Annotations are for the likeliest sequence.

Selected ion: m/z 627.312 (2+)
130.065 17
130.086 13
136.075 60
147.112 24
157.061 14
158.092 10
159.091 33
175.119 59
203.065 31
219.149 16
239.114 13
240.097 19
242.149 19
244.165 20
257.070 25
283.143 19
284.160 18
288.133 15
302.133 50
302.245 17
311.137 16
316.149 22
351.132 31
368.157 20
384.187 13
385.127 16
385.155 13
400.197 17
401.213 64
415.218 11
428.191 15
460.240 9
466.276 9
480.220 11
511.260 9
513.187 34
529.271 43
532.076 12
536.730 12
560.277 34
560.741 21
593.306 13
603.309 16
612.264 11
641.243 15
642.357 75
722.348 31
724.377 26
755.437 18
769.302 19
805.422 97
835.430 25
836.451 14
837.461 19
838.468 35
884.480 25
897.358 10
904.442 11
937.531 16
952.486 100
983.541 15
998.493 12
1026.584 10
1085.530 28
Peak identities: 175.119 is y1, 401.213 is y3, 529.271 is y4, 642.357 is y5, 805.422 is y6, 952.486 is y7, 203.065 is b2, 302.133 is b3, 612.264 is b5, 158.092 is y1-NH3, 384.187 is y3-NH3, 511.260 is y4-H2O, 136.075 is imm. Y
Leading candidate: SDVFYLQPER
Probability: 0.99
Not ruled out: none in contention
Formula: C57H84N14O18; Explained intensity: 40%; Backbone bonds with an ion: 7 of 9; Protein match: Zinc finger MYM-type protein 4 (Zmym4, A2A791); Organism: Mus musculus; Residues the ladder does not order: S1-D2, P8-E9

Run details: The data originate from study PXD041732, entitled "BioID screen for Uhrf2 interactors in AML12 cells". Origin (species): Mus musculus. Conditions of this sample: strain: AML12; material: hepatocyte cell line cells; genotype: doxycycline-inducible Uhrf2-BioID; treatment: doxycycline + MG-132; dose: doxycycline 10 ug/ml, MG-132 5 uM; medium: DMEM, 10% FBS, 1% penicillin/streptomycin, 50 uM biotin; extract: streptavidin pull-down of biotinylated proteins. Proteolysis was carried out with trypsin. The mass spectrometer used for acquisition was Q Exactive HF.